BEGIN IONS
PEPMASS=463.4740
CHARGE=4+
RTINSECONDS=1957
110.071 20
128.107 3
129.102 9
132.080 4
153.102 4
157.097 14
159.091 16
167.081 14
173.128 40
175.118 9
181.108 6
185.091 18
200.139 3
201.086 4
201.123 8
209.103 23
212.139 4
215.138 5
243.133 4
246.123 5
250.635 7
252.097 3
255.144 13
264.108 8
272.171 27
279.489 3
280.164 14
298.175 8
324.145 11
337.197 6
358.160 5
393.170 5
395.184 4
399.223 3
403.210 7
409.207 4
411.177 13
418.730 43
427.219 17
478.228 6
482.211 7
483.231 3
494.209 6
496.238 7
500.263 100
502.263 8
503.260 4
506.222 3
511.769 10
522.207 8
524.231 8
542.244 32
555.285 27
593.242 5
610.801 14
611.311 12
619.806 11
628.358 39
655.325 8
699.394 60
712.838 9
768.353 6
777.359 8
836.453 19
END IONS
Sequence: PSIEDAESWHAKPMPR
Confidence: 0.99
Modified residues: none
Molecular formula: C81H123N23O25S
Calculated monoisotopic mass: 1849.8781 Da
Intensity explained: 87%
Bonds covered: 14 of 15
Organism: Homo sapiens
Precursor neutral mass: 1849.867 Da
What each peak is:
- y4, 500.263
- y6, 699.394
- y7^2, 418.730
- internal-SI-CO, 173.128
- y5, 628.358
- b5, 542.244
- y9^2, 555.285
- y2, 272.171
- internal-HA, 209.103
- Imm-H, 110.071
- y7, 836.453
- b2, 185.091
- b4, 427.219
- Imm-W, 159.091
- y10-H2O^2, 610.801
- b2-H2O, 167.081
- b3-H2O, 280.164
- a2, 157.097
- internal-SWH, 411.177
- y2-NH3, 255.144
- internal-WH, 324.145
- y10^2, 619.806
- y8^2, 511.769
- y1, 175.118
- y12^2, 712.838
- y11^2, 655.325
- b3, 298.175
- b5-H2O, 524.231
- y13^2, 777.359
- internal-SI, 201.123
- y3, 403.210
- y4^2, 250.635
- internal-SWHA, 482.211
- internal-HAK, 337.197
- y13-H2O^2, 768.353
- internal-HA-CO, 181.108
- internal-IE-CO, 215.138
- internal-IED, 358.160
- b4-H2O, 409.207
- internal-WHA, 395.184
- internal-IE, 243.133
- internal-AE, 201.086
- y8-NH3^2, 503.260
- a4, 399.223
- y7^3, 279.489
- internal-AK, 200.139

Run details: The specimen is from Homo sapiens. Fragmented using HCD.